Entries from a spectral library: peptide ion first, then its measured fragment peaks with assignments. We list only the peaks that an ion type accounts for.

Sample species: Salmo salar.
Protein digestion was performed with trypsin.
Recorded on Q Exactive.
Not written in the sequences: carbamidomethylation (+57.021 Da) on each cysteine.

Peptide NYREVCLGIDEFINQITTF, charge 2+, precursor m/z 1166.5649
356.194 33 int. INQ
563.252 28 b_4
662.321 34 b_5
675.318 33 b_11++
822.349 26 b_6
935.436 33 b_7
992.467 25 b_8
1105.536 62 b_9
1220.581 100 b_10
1349.618 66 b_11
1609.766 35 b_13
Assignment confidence: 0.99

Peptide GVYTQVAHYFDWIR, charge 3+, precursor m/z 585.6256
157.097 20 b_2
175.119 34 y_1
209.103 19 int. AH
230.113 38 int. TQ
288.203 9 y_2
301.129 15 int. HY
308.171 9 int. VAH
329.181 15 int. TQV
372.167 11 int. AHY
375.167 24 int. YTQ-H2O
393.177 16 int. YTQ
474.282 90 y_3
518.754 32 y_7++
554.275 14 y_8++
659.326 38 y_10-NH3++
718.359 22 y_11++
736.377 63 y_5
799.889 10 y_12++
899.441 100 y_6
1036.499 75 y_7
1107.533 79 y_8
1206.606 33 y_9
1334.657 7 y_10
Assignment confidence: 0.99

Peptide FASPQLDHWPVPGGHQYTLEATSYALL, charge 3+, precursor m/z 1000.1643
157.133 20 int. AL-CO
185.128 22 int. AL
191.118 25 a_2
219.113 40 b_2
223.108 25 int. SY-CO
226.118 15 int. PQ
235.107 15 int. YA
245.186 61 y_2
251.102 21 int. SY
306.144 20 b_3
322.139 19 int. SYA
349.161 10 int. PGGH
454.228 15 int. PQLD
477.220 26 int. PGGHQ
590.288 8 b_10++
591.288 13 int. PQLDH
640.288 22 int. PGGHQY
759.366 15 b_7
777.370 21 int. PQLDHW
813.894 9 b_15++
868.428 9 a_8
878.422 27 b_8-H2O
896.423 36 b_8
1057.506 43 b_19-H2O++
1082.507 73 b_9
1131.042 95 b_20++
1166.561 66 b_21++
1208.582 35 b_22-NH3++
1251.606 50 b_23-H2O++
1278.625 100 b_11
1377.652 11 b_25++
1489.719 7 b_14
1626.778 7 b_15
1627.795 11 b_15 13C
Assignment confidence: 0.99

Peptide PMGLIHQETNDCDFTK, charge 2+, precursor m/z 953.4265
201.105 23 a_2
229.100 18 b_2
248.160 21 y_2
286.122 79 b_3
302.156 11 int. MGL
371.210 77 a_4
395.229 16 y_3
399.206 100 b_4
649.347 43 b_6
670.287 46 y_5
777.414 17 b_7
1129.447 48 y_9
1240.485 15 y_10-NH3
1257.499 21 y_10
1394.562 79 y_11
Assignment confidence: 0.99